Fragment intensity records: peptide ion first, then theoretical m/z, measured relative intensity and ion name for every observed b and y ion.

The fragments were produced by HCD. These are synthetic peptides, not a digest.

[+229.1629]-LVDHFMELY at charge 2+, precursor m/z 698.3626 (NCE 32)
182.081 (5) <y1>
295.165 (6) <y2>
343.254 (2) <b1>
347.708 (56) <b4++>
421.242 (70) <b5++>
442.323 (2) <b2>
486.762 (27) <b6++>
551.284 (100) <b7++>
557.350 (24) <b3>
607.826 (13) <b8++>
694.409 (30) <b4>
841.477 (8) <b5>
972.517 (3) <b6>
1101.560 (3) <b7>

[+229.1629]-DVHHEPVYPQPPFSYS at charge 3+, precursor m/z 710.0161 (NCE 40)
269.113 (9) <y2>
345.197 (17) <b1>
356.145 (1) <y3>
359.695 (29) <b4++>
424.217 (100) <b5++>
444.266 (19) <b2>
472.743 (44) <b6++>
522.277 (48) <b7++>
581.324 (54) <b3>
600.266 (4) <y5>
603.809 (33) <b8++>
652.335 (2) <b9++>
697.319 (15) <y6>
716.365 (6) <b10++>
718.383 (17) <b4>
847.426 (31) <b5>
944.479 (1) <b6>
1043.547 (4) <b7>
1206.610 (3) <b8>

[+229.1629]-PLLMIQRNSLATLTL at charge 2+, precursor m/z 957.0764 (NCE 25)
233.150 (7) <y2>
440.307 (8) <b2>
553.391 (10) <b3>
684.432 (8) <b4>
698.421 (4) <b10++>
733.939 (16) <b11++>
784.463 (48) <b12++>
797.516 (7) <b5>
841.005 (78) <b13++>
891.529 (100) <b14++>
925.574 (15) <b6>
1116.637 (7) <y10>
1229.721 (4) <y11>
1360.762 (10) <y12>
1473.846 (7) <y13>

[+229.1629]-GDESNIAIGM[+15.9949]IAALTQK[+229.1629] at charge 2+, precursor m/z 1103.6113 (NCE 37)
287.192 (11) <b1>
376.276 (52) <y1>
402.219 (54) <b2>
504.334 (40) <y2>
531.261 (31) <b3>
605.382 (62) <y3>
618.293 (21) <b4>
718.466 (32) <y4>
732.336 (85) <b5>
789.503 (31) <y5>
845.420 (71) <b6>
860.540 (35) <y6>
916.457 (100) <b7>
973.624 (17) <y7>
1029.541 (41) <b8>
1086.563 (22) <b9>

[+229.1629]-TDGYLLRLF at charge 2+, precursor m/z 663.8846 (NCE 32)
279.170 (5) <y2>
331.218 (10) <b1>
435.271 (2) <y3>
446.245 (97) <b2>
503.266 (3) <b3>
524.803 (35) <b7++>
548.355 (2) <y4>
581.345 (10) <b8++>
661.440 (1) <y5>
666.330 (13) <b4>
779.414 (23) <b5>
824.503 (1) <y6>
881.524 (100) <y7>
892.498 (10) <b6>
996.551 (20) <y8>

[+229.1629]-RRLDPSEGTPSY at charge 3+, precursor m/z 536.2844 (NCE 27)
182.081 (62) <y1>
269.113 (13) <y2>
366.166 (62) <y3>
385.745 (72) <b4++>
542.309 (7) <b7++>
570.820 (12) <b8++>
621.344 (100) <b9++>
713.386 (58) <b11++>
770.483 (20) <b4>
837.362 (7) <y8>

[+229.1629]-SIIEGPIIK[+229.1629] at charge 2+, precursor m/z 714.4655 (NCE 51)
317.202 (100) <b1>
376.276 (22) <y1>
430.286 (48) <b2>
489.360 (12) <y2>
543.370 (17) <b3>
602.444 (1) <y3>
672.413 (11) <b4>
699.497 (2) <y4>
729.434 (10) <b5>
756.518 (2) <y5>

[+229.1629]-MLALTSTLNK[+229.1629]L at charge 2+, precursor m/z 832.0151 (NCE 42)
361.211 (100) <b1>
474.295 (67) <b2>
489.360 (17) <y2>
545.332 (84) <b3>
603.403 (31) <y3>
658.416 (35) <b4>
716.487 (15) <y4>
759.464 (18) <b5>
817.534 (11) <y5>
846.496 (13) <b6>
904.567 (19) <y6>
947.543 (8) <b7>
1005.614 (21) <y7>
1118.698 (8) <y8>
1189.735 (8) <y9>

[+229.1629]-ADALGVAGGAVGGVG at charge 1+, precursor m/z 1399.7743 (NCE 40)
301.207 (13) <b1>
416.234 (100) <b2>
487.271 (49) <b3>
600.355 (27) <b4>
657.377 (53) <b5>
756.445 (12) <b6>
827.482 (5) <b7>
884.504 (4) <b8>
941.525 (5) <b9>
984.547 (1) <y13>
1012.562 (1) <b10>

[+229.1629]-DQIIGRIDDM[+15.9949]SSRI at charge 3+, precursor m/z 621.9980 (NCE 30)
132.102 (2) <y1>
345.197 (17) <b1>
375.235 (5) <y3>
456.777 (14) <b6++>
462.267 (5) <y4>
473.256 (7) <b2>
513.319 (2) <b7++>
570.832 (48) <b8++>
586.340 (21) <b3>
609.302 (26) <y5>
628.346 (100) <b9++>
639.827 (2) <y11++>
699.424 (5) <b4>
701.864 (5) <b10++>
724.329 (7) <y6>
745.380 (2) <b11++>
760.398 (7) <y13++>
788.896 (2) <b12++>
839.356 (5) <y7>
952.440 (2) <y8>

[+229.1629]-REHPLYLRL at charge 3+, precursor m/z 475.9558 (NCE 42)
132.102 (37) <y1>
193.639 (23) <b1++>
258.161 (27) <b2++>
282.679 (3) <y4++>
288.203 (16) <y2>
326.690 (30) <b3++>
375.216 (36) <b4++>
386.271 (17) <b1>
387.747 (4) <y6++>
401.287 (10) <y3>
431.758 (62) <b5++>
456.277 (4) <y7++>
513.290 (30) <b6++>
515.314 (19) <b2>
564.350 (100) <y4>
569.832 (8) <b7++>
652.373 (16) <b3>
677.434 (35) <y5>
774.487 (35) <y6>
862.510 (3) <b5>
911.546 (6) <y7>
1025.573 (2) <b6>

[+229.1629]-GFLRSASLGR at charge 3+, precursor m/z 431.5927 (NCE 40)
173.116 (2) <y3++>
175.119 (65) <y1>
232.140 (19) <y2>
287.192 (44) <b1>
345.224 (14) <y3>
352.226 (14) <b4++>
373.717 (2) <y7++>
395.742 (6) <b5++>
430.259 (5) <y8++>
431.261 (9) <b6++>
432.257 (51) <y4>
434.260 (100) <b2>
474.777 (16) <b7++>
503.294 (30) <y5>
503.793 (5) <y9++>
531.319 (3) <b8++>
547.344 (30) <b3>
590.326 (69) <y6>

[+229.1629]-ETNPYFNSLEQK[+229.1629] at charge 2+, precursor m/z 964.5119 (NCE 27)
359.213 (46) <b1>
376.276 (40) <y1>
460.260 (30) <b2>
504.334 (48) <y2>
574.303 (100) <b3>
633.377 (23) <y3>
677.864 (12) <y9++>
734.885 (3) <y10++>
746.461 (10) <y4>
785.409 (2) <y11++>
833.493 (18) <y5>
834.419 (19) <b5>
947.536 (28) <y6>
981.488 (18) <b6>
1094.604 (15) <y7>
1095.531 (10) <b7>
1182.563 (4) <b8>
1257.668 (4) <y8>
1295.647 (5) <b9>
1354.720 (28) <y9>
1424.690 (9) <b10>
1468.763 (5) <y10>
1552.748 (4) <b11>

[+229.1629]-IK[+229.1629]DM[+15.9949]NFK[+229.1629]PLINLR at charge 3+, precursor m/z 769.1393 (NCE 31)
175.119 (47) <y1>
288.203 (5) <y2>
343.254 (16) <b1>
350.760 (5) <b2++>
402.246 (11) <y3>
408.273 (61) <b3++>
481.791 (3) <b4++>
515.330 (5) <y4>
538.812 (3) <b5++>
541.866 (13) <y7++>
612.347 (5) <b6++>
615.400 (16) <y8++>
628.414 (3) <y5>
672.422 (16) <y9++>
725.467 (63) <y6>
745.939 (87) <y10++>
790.976 (47) <b7++>
803.453 (8) <y11++>
815.539 (100) <b3>
896.044 (5) <b9++>
952.586 (11) <b10++>
982.082 (11) <y12++>
1009.607 (16) <b11++>
1066.149 (37) <b12++>
1082.725 (11) <y7>
1229.793 (3) <y8>
1490.871 (8) <y10>